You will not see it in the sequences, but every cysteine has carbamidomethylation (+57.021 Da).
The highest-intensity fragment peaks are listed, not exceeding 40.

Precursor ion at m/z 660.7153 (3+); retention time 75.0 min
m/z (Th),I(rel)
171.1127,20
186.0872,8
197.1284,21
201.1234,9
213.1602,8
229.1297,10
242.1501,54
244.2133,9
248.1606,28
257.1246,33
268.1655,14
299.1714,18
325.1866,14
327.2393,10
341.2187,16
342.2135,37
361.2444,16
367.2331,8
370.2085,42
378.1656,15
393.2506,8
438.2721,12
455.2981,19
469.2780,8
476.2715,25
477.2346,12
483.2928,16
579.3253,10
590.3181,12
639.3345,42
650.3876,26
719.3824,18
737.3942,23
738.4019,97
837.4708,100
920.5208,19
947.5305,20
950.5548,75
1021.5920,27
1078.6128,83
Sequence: NITHLASPLLGNVGTVFVK
Confidence: high, 90%
Could also be: nothing close
Mods: none
Formula: C91H150N24O25
Intensity explained: 14%
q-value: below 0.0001
Species: Entamoeba histolytica
Fragment matches: 197.1284 is y3^2; 393.2506 is y3; 579.3253 is b5; 650.3876 is y6; 719.3824 is b7-18; 737.3942 is b7; 920.5208 is y9; 947.5305 is b9
Looks chimeric with: GALGALVVYDITK [z=2] - 242.1501 is b3; 248.1606 is y2; 299.1714 is b4; 361.2444 is y3; 370.2085 is b5; 476.2715 is y4; 483.2928 is b6; 639.3345 is y5; 738.4019 is y6; 837.4708 is y7; 950.5548 is y8; 1021.5920 is y9; 1078.6128 is y10

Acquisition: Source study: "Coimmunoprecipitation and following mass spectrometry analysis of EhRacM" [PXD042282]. Species: Entamoeba histolytica HM-1:IMSS. Experimental condition: strain: HM-1:IMSS; material: trophozoites; genotype: HA-EhRacM overexpression; treatment: DSP crosslinking; medium: BIS medium; extract: anti-HA co-immunoprecipitation eluate. Peptides were produced with trypsin as the protease. Acquired on Orbitrap Fusion Lumos.